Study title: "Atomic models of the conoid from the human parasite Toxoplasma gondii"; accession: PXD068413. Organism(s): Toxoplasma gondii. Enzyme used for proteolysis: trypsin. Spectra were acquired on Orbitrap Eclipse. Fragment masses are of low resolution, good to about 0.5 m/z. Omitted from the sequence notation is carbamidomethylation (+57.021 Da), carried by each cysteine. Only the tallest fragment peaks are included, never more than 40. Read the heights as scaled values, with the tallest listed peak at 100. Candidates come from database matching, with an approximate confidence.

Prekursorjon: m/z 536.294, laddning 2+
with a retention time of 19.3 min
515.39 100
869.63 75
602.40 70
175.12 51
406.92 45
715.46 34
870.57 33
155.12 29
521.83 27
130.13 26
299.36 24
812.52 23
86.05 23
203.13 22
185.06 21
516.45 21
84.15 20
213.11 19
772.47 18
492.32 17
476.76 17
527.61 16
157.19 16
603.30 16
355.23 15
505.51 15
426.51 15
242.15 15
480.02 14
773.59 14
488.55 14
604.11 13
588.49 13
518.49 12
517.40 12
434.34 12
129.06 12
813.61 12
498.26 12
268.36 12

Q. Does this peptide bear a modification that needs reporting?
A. None.

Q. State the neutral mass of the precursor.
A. The neutral mass is 1070.573 Da, from (m/z − 1.00728) × 2.

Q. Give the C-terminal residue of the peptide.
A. The residue is arginine (R).

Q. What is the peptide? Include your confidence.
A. TTGPLSPATAR
How sure: secure, 99%

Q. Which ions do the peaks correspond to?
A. 86.05 = imm(L/I), 157.19 = y1-H2O, 175.12 = y1 or a2, 185.06 = b2-H2O, 203.13 = b2, 242.15 = b3-H2O, 406.92 = y8²⁺, 515.39 = y5, 516.45 = y5+i, 527.61 = precursor-H2O²⁺, 602.40 = y6, 603.30 = y6+i, 715.46 = y7, 812.52 = y8, 813.61 = y8+i, 869.63 = y9, 870.57 = y9+i

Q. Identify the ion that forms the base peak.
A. m/z 515.39 represents y5, namely the last 5 residues (PATAR), charge 1+.

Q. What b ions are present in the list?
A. b2.

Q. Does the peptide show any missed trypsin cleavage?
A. No.